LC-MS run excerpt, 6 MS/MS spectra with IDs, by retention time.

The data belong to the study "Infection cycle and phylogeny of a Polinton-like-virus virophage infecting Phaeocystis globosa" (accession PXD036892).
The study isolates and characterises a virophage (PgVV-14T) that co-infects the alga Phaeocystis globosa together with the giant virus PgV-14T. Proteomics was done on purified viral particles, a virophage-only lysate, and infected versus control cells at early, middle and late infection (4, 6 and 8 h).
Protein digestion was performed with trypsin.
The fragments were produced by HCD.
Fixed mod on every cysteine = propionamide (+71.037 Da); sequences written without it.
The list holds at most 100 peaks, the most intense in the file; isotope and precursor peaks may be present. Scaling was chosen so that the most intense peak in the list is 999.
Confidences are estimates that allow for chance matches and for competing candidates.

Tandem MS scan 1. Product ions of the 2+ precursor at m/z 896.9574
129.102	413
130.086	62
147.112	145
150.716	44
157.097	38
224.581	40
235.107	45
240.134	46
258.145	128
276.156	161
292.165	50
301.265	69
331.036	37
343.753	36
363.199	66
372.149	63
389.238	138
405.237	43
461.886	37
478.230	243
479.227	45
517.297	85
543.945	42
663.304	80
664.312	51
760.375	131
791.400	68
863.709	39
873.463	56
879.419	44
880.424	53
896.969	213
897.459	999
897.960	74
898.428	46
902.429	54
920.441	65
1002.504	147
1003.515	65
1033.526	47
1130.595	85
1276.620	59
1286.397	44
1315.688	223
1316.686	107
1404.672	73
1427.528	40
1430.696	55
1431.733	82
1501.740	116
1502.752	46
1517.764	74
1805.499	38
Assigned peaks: y1-H2O = 129.102 | y1-NH3 = 130.086 | y1 = 147.112 | internal YA = 235.107 | y2-H2O = 258.145 | y2 = 276.156 | b2 = 292.165 | b3 = 363.199 | internal NEQ = 372.149 | y3 = 389.238 | b4 = 478.230 | y4 = 517.297 | b6 = 663.304 | b6+i = 664.312 | y6 = 760.375 | b7 = 791.400 | y7 = 873.463 | b8-H2O = 902.429 | b8 = 920.441 | y8 = 1002.504 | y8+i = 1003.515 | b9 = 1033.526 | y9 = 1130.595 | b11 = 1276.620 | y11 = 1315.688 | y11+i = 1316.686 | b12 = 1404.672 | y12 = 1430.696 | y13 = 1501.740 | y13+i = 1502.752 | b13 = 1517.764
Candidate sequences:
1) KYADGQKEINEQLEK (confident)

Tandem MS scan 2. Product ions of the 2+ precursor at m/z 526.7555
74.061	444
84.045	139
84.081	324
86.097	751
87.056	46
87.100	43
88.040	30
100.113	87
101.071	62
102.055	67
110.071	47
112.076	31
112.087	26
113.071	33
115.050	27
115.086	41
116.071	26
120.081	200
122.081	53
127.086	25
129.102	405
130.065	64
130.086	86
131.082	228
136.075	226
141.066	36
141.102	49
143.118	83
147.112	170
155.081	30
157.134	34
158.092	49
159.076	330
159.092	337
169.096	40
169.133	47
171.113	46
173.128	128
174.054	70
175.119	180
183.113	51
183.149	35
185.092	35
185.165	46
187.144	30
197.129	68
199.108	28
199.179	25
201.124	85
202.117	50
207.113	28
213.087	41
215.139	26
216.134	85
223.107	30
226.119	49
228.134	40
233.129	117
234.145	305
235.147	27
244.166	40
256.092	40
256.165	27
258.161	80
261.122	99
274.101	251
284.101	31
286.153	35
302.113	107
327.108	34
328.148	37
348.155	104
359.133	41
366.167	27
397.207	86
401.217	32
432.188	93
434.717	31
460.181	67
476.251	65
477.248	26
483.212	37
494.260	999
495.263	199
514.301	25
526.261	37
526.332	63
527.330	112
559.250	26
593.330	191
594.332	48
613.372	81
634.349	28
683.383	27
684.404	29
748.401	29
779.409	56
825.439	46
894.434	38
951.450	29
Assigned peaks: a1 = 74.061 | immonium K-NH3 = 84.081 | immonium D = 88.040 | y1-H2O = 129.102 | y1-NH3 = 130.086 | a2 = 131.082 | immonium Y = 136.075 | b2-H2O = 141.066 | y1 = 147.112 | b2 = 159.076 | immonium W = 159.092 | internal VP-CO = 169.133 | internal VP = 197.129 | y2-H2O = 216.134 | internal PY-CO = 233.129 | y2 = 234.145 | y2+i = 235.147 | b3-H2O = 256.092 | internal WV-CO = 258.161 | internal PY = 261.122 | b3 = 274.101 | internal WV = 286.153 | internal DW = 302.113 | internal PYS = 348.155 | internal GDW = 359.133 | y3 = 397.207 | a4 = 432.188 | b4 = 460.181 | y4-H2O = 476.251 | y4 = 494.260 | y4+i = 495.263 | b5 = 559.250 | y5 = 593.330 | y5+i = 594.332 | y6 = 779.409 | y7 = 894.434 | y8 = 951.450
Candidate sequences:
1) TGDWVPYSK (confident)

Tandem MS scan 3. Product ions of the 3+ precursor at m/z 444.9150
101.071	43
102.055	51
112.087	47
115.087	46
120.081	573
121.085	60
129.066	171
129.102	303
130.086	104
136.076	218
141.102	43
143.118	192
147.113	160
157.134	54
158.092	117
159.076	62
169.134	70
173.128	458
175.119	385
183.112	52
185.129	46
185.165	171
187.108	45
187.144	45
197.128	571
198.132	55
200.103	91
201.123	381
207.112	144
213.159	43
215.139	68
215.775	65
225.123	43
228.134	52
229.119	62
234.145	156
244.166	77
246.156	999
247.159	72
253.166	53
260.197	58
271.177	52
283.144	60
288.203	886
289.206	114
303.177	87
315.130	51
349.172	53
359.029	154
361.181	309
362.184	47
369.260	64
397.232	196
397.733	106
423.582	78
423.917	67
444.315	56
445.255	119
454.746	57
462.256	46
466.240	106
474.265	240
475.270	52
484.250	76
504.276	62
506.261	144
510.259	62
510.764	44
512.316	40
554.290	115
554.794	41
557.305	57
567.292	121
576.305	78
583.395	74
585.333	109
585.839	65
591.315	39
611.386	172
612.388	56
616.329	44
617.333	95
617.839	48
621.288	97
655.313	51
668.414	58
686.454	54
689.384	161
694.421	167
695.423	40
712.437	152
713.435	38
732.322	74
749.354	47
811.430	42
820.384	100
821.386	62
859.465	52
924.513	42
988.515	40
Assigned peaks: immonium E = 102.055 | immonium R-NH3 = 112.087 | y1-NH3 = 158.092 | y1 = 175.119 | a2 = 185.165 | b2 = 213.159 | y2 = 246.156 | y2+i = 247.159 | y3 = 361.181 | y3+i = 362.184 | b3 = 369.260 | precursor-CH4SO(3+) = 423.582 | precursor-CH4SO(3+)+i = 423.917 | y4 = 474.265 | y4+i = 475.270 | internal LRLE = 512.316 | y5-CH4SO = 557.305 | a5 = 583.395 | y10-CH4SO(2+) = 585.333 | y10-CH4SO(2+)+i = 585.839 | b5 = 611.386 | b5+i = 612.388 | y10(2+) = 617.333 | y10(2+)+i = 617.839 | b6-H2O = 694.421 | b6-H2O+i = 695.423 | b6 = 712.437 | b6+i = 713.435 | b7 = 859.465
Candidate sequences:
1) VLRLETM[+15.9949]IDAR (confident)

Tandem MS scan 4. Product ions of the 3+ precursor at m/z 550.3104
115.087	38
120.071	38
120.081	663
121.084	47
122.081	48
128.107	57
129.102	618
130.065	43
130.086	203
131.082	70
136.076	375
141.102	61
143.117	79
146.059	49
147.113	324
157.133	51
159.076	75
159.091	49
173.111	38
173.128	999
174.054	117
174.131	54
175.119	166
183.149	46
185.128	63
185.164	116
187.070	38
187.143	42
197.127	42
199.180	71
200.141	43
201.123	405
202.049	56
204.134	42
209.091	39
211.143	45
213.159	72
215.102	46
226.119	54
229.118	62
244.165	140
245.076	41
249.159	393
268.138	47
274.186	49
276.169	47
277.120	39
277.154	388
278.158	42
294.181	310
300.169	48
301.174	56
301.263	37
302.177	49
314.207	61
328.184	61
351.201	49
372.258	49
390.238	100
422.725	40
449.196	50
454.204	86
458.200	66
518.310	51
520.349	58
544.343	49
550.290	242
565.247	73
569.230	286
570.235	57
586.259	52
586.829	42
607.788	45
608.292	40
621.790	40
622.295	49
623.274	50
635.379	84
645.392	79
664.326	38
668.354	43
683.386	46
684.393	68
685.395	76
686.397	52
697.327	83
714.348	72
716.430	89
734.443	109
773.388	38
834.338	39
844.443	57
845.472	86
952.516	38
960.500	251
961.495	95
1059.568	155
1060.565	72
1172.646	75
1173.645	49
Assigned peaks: y1-H2O = 129.102 | y1-NH3 = 130.086 | immonium Y = 136.076 | y1 = 147.113 | a2 = 173.128 | a2+i = 174.131 | b2 = 201.123 | y2 = 244.165 | b3 = 314.207 | internal LVD = 328.184 | y3 = 372.258 | internal ILY = 390.238 | y5 = 544.343 | y11(2+) = 586.829 | y6 = 645.392 | y12(2+) = 668.354 | y7 = 716.430 | y8 = 845.472 | y9 = 960.500 | y10 = 1059.568 | y10+i = 1060.565 | y11 = 1172.646 | y11+i = 1173.645
Candidate sequences:
1) SILYLVDEATTAKPK (confident)

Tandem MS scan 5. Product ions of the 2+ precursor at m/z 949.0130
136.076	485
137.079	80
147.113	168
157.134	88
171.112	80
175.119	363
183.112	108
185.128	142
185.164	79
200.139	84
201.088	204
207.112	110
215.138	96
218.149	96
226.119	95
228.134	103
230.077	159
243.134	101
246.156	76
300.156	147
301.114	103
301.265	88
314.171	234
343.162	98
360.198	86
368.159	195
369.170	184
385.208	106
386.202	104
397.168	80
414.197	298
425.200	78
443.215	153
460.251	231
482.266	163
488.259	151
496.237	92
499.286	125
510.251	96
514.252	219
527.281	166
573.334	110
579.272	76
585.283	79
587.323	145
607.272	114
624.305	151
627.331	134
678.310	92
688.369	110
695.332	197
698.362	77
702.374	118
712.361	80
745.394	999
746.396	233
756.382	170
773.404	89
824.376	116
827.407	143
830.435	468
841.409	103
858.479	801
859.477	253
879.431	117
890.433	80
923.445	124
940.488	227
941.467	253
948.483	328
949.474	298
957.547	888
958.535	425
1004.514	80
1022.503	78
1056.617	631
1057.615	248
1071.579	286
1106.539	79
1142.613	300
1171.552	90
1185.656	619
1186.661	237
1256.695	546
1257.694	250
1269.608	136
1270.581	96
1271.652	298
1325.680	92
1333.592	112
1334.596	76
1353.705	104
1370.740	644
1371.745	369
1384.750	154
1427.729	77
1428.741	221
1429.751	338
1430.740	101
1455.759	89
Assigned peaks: a2 = 157.134 | internal LG = 171.112 | y1 = 175.119 | b2 = 185.128 | internal NL-CO = 200.139 | internal AE = 201.088 | internal NL = 228.134 | internal DN = 230.077 | y2 = 246.156 | b3 = 300.156 | internal ADN = 301.114 | internal DNL = 343.162 | y3 = 360.198 | a4 = 386.202 | b4-NH3 = 397.168 | b4 = 414.197 | y4 = 488.259 | a5 = 499.286 | b5-NH3 = 510.251 | b5 = 527.281 | y5 = 587.323 | b6-NH3 = 624.305 | y6 = 688.369 | b7-NH3 = 695.332 | b7 = 712.361 | y7 = 745.394 | y7+i = 746.396 | b8-NH3 = 824.376 | b8 = 841.409 | y8 = 858.479 | y8+i = 859.477 | b9-NH3 = 923.445 | y9 = 957.547 | b10-NH3 = 1022.503 | y10 = 1056.617 | y10+i = 1057.615 | y11 = 1185.656 | y11+i = 1186.661 | y12 = 1256.695 | y12+i = 1257.694 | y13-NH3 = 1353.705 | y13 = 1370.740 | y13+i = 1371.745
Candidate sequences:
1) LADNLNAEVVLGTVQNAR (confident)

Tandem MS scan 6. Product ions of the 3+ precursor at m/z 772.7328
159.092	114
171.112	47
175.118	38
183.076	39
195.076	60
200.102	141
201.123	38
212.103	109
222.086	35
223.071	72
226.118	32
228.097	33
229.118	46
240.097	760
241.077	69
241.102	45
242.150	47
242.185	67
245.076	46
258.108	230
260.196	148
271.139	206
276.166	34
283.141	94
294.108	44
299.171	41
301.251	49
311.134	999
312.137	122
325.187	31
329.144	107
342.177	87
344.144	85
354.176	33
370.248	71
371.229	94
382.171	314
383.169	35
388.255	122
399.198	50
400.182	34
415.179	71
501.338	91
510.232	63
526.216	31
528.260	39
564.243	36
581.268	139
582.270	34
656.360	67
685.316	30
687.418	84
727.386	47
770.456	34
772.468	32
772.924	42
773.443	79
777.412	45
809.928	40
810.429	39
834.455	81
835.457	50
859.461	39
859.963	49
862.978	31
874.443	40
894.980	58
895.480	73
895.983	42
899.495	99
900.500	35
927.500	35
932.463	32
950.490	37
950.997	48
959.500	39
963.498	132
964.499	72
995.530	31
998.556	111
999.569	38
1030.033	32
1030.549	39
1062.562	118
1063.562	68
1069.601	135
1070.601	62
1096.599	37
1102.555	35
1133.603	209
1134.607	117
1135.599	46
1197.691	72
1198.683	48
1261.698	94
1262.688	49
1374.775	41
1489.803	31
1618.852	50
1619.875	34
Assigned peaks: immonium W = 159.092 | internal AV = 171.112 | internal QA = 200.102 | internal VE-CO = 201.123 | internal VE = 229.118 | b2-H2O = 240.097 | b2-H2O+i = 241.102 | internal LQ = 242.150 | y2-H2O = 242.185 | internal ED = 245.076 | b2 = 258.108 | y2 = 260.196 | internal QAA = 271.139 | internal QAV = 299.171 | b3-H2O = 311.134 | b3-H2O+i = 312.137 | b3 = 329.144 | internal AAQA = 342.177 | internal VED = 344.144 | y3-NH3 = 371.229 | b4-H2O = 382.171 | y3 = 388.255 | internal QAAQ = 399.198 | b4 = 400.182 | internal AVED = 415.179 | y4 = 501.338 | b5-H2O = 510.232 | b6-H2O = 581.268 | b6-H2O+i = 582.270 | y5 = 687.418 | y6-CH4SO = 770.456 | y13(2+) = 809.928 | y13(2+)+i = 810.429 | y6 = 834.455 | y6+i = 835.457 | y14(2+) = 859.461 | y14(2+)+i = 859.963 | y15-CH4SO(2+) = 862.978 | y15(2+) = 894.980 | y15(2+)+i = 895.480 | y15(2+)+2i = 895.983 | y7-CH4SO = 899.495 | y7-CH4SO+i = 900.500 | y16-NH3(2+) = 950.490 | y16-NH3(2+)+i = 950.997 | y7 = 963.498 | y7+i = 964.499 | y8 = 1062.562 | y8+i = 1063.562 | y9-CH4SO = 1069.601 | y9-CH4SO+i = 1070.601 | y9 = 1133.603 | y9+i = 1134.607 | y10-CH4SO = 1197.691 | y10 = 1261.698 | y11 = 1374.775 | y12 = 1489.803 | y13 = 1618.852
Candidate sequences:
1) EQAAQAVEDLKAVEM[+15.9949]WLQIK (confident)